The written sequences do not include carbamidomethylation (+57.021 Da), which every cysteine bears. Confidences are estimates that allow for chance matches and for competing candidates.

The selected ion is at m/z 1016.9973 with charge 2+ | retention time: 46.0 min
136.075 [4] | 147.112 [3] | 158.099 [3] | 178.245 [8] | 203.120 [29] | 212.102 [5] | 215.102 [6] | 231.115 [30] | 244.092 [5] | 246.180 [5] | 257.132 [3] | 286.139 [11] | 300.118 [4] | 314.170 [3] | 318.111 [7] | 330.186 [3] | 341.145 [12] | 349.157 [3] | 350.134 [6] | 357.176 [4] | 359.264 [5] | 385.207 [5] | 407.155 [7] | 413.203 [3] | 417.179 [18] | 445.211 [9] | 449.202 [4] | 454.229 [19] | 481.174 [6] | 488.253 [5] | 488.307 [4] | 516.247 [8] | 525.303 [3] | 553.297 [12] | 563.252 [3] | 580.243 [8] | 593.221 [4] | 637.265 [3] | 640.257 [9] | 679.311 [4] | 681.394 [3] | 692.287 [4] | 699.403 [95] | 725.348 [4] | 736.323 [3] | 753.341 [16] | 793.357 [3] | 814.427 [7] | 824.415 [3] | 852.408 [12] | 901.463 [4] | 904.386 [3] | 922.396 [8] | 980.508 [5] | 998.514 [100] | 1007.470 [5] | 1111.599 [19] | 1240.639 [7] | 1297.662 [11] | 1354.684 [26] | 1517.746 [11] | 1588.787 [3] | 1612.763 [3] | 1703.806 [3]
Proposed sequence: MVVDAYGGEIPSDPNELVK
P(correct): 0.99
From protein: Endonuclease III (nth, A0A2M8TLX4)
Protein positions: 96-114
Protein's organism: Prevotella intermedia
Peak identities: 998.51 y9, 699.40 y6, 231.12 b2, 203.12 a2, 1354.68 y13, 454.23 internal PNEL, 1111.60 y10, 852.41 y16^2, 341.15 internal PNE, 553.30 internal PNELV, 286.14 internal VDA, 1517.75 y14, 1297.66 y12, 445.21 b4, 640.26 internal PSDPNE, 516.25 b5, 922.40 b9, 1240.64 y11, 407.16 internal DAYG, 814.43 y7, 215.10 internal VD, 350.13 internal DAY, 385.21 internal VVDA, 488.25 a5, 212.10 internal PN, 244.09 internal NE, 980.51 y9-H2O, 359.26 y3, 246.18 y2, 136.08 Y immonium, 679.31 b6, 901.46 y8, 488.31 y4, 357.18 internal NEL, 300.12 internal PSD, 449.20 internal VDAY, 314.17 internal VVD, 147.11 y1, 1588.79 y15, 904.39 b9-H2O, 330.19 b3, 413.20 internal IPSD, 681.39 y6-H2O, 793.36 b8, 1703.81 y16

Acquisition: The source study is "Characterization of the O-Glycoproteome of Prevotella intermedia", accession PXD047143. Organism(s): Prevotella intermedia ATCC 25611 = DSM 20706. The sample: strain: ATCC 25611. Cleaved with trypsin. Data acquired on Orbitrap Fusion Lumos.